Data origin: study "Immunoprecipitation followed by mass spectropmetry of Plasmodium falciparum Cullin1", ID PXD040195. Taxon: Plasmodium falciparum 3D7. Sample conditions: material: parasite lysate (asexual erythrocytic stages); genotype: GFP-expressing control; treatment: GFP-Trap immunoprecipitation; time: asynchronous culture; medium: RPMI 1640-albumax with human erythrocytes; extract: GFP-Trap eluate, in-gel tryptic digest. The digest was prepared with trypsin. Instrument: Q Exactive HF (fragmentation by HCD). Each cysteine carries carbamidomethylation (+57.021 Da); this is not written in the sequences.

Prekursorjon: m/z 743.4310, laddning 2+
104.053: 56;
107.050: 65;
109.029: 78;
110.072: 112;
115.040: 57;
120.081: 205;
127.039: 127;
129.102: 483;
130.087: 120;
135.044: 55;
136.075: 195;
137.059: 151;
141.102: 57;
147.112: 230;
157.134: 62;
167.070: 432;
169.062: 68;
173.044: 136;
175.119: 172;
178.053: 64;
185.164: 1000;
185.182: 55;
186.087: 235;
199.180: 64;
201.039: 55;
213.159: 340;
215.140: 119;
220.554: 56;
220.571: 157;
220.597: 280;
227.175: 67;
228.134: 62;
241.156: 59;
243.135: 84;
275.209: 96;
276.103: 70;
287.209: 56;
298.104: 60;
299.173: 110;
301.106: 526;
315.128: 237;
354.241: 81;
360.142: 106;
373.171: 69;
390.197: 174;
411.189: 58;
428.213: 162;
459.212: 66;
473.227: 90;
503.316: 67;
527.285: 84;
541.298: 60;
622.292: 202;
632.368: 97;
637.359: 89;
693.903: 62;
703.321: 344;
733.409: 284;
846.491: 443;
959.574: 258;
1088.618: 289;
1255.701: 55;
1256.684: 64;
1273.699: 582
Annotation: 147.112 [y1], 275.209 [y2], 503.316 [y4], 632.368 [y5], 733.409 [y6], 846.491 [y7], 959.574 [y8], 1088.618 [y9], 1273.699 [y11], 637.359 [y11++], 693.903 [y12++], 213.159 [b2], 527.285 [b5], 129.102 [y1-H2O], 130.087 [y1-NH3], 1255.701 [y11-H2O], 1256.684 [y11-NH3], 185.164 [a2], 299.173 [internal-IGQ], 315.128 [internal-GQE], 360.142 [internal-TEE], 428.213 [internal-IGQE], 473.227 [internal-ITEE]
What it could be:
  VIGQEIITEEVKK, near certain, 99%
Modified residues: none; Calculated mass: 1484.8450 Da; Error: +1.6 ppm; Matched intensity: 51%; Backbone bonds with an ion: 10 of 12; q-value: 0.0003; Precursor neutral mass: 1484.847 Da